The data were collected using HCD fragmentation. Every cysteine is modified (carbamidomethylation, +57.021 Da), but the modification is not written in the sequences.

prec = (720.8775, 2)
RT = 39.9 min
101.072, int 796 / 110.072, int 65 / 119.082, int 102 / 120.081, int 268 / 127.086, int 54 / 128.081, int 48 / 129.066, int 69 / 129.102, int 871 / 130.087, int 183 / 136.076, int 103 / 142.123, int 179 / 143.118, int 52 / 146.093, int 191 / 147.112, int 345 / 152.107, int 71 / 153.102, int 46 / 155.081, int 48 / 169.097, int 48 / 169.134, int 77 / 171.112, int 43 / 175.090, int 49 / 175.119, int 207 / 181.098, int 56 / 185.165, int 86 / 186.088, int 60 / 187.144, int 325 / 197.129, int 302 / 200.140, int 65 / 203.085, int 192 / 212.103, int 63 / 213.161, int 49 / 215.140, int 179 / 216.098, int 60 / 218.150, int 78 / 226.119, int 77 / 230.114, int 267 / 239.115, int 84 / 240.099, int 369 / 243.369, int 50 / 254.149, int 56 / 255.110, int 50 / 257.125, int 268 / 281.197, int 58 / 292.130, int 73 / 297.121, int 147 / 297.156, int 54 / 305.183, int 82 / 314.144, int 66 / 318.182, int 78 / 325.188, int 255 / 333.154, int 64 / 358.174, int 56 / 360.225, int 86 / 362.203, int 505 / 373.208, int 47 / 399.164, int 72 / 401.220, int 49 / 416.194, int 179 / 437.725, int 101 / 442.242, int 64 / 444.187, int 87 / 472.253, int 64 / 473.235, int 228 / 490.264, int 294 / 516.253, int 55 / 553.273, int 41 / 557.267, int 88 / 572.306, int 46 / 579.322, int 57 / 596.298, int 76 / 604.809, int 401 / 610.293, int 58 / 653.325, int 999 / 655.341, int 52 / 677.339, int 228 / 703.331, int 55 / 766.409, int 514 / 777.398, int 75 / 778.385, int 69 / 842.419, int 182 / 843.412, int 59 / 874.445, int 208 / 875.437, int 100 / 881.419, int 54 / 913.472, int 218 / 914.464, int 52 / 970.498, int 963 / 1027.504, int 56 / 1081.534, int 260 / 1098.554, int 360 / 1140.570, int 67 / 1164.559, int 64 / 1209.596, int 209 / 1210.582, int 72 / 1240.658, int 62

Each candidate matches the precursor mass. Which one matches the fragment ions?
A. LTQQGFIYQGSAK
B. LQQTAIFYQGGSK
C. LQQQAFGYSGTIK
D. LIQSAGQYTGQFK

Candidate A.

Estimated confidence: high, 99%
Peak assignments: Q immonium 101.072, F immonium 120.081, y1-H2O 129.102, y1-NH3 130.087, Y immonium 136.076, y1 147.112, internal QG 186.088, a2 187.144, b2-H2O 197.129, y2-H2O 200.140, internal TQ-H2O 212.103, b2 215.140, internal GSA 216.098, y2 218.150, internal TQ 230.114, internal QQ 257.125, internal YQ 292.130, y3 305.183, internal QQG 314.144, internal GFI 318.182, b3-H2O 325.188, internal QGF 333.154, internal TQQ 358.174, y4 362.203, y5-H2O 472.253, y5-NH3 473.235, y5 490.264, y11-H2O++ 604.809, y6 653.325, y7 766.409, y8 913.472, y9 970.498, y10-NH3 1081.534, y10 1098.554, y11-NH3 1209.596